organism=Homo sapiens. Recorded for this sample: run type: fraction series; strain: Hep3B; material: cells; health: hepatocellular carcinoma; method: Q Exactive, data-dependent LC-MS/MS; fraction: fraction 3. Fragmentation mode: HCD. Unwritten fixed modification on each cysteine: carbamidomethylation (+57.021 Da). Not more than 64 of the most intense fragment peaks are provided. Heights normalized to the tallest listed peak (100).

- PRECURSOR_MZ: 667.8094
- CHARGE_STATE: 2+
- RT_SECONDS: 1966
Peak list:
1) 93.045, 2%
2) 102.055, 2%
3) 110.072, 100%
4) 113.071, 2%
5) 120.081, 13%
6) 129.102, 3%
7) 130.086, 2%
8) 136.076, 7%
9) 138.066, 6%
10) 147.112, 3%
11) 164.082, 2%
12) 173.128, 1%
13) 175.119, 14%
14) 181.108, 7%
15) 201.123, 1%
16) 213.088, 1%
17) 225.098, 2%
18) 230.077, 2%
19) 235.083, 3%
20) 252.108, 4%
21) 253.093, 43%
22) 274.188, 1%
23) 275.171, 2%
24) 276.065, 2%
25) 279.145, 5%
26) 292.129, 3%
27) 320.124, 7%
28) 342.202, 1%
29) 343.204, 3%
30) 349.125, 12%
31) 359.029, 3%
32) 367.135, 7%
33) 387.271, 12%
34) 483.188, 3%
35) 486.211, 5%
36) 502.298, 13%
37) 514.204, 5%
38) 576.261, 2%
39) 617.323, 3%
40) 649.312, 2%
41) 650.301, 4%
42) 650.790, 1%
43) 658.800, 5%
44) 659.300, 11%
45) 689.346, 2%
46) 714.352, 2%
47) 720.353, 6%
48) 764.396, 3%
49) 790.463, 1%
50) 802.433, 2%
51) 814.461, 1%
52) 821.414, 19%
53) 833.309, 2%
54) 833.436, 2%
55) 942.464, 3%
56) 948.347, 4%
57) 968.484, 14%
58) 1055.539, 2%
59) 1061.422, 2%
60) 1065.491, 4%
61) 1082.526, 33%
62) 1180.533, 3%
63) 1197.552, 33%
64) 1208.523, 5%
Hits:
* HDNFGFDDLVR | firm
Modifications: none
Explained intensity: 78%
Bonds covered: 10 of 10
Organism: Homo sapiens
Neutral mass: 1333.604 Da
Residues whose order the peaks leave open: none
Identified fragments: 110.072: immonium H; 120.081: immonium F; 175.119: y1; 225.098: a2; 230.077: int. DN; 235.083: b2-18; 253.093: b2; 274.188: y2; 320.124: int. GFD; 349.125: b3-18; 367.135: b3; 387.271: y3; 486.211: a4; 502.298: y4; 514.204: b4; 617.323: y5; 658.800: parent-18^2; 659.300: parent-17^2; 764.396: y6; 821.414: y7; 948.347: b8; 968.484: y8; 1061.422: b9; 1065.491: y9-17; 1082.526: y9; 1180.533: y10-17; 1197.552: y10